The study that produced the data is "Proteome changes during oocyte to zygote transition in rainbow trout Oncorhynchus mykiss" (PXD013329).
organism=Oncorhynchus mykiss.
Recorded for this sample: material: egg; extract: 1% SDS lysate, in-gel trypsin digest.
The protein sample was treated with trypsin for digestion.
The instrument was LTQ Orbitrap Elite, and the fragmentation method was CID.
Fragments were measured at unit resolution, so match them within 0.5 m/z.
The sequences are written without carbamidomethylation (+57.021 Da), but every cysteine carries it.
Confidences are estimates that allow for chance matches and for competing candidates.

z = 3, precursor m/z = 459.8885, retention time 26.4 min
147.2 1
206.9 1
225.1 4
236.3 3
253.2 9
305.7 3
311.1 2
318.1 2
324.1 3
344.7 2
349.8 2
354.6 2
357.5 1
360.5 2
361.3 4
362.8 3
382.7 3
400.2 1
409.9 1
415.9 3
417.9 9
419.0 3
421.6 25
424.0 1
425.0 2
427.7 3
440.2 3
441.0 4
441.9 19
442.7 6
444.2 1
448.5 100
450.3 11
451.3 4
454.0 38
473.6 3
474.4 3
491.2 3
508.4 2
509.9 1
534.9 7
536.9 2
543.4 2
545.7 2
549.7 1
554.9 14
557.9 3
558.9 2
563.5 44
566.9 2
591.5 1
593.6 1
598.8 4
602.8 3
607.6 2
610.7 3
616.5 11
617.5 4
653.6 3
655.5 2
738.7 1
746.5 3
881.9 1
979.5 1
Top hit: DHGSEQNHINVK
Chance of being right: 99%
Chemical formula: C56H88N20O21 | Monoisotopic mass: 1376.6433 Da | Precursor error: +0.3 ppm | Matched intensity: 38% | Bond coverage: 8 of 11 | Precursor neutral mass: 1376.644 Da | Order taken from the database: E5-Q6, H8-N10
Fragment matches: 305.7 (y5++), 362.8 (y6++), 491.2 (y8++), 534.9 (y9++), 563.5 (y10++), 421.6 (y11+++), 253.2 (b2), 566.9 (b10++), 616.5 (b11++), 417.9 (y7-H2O++), 225.1 (a2), 454.0 (precursor-H2O+++)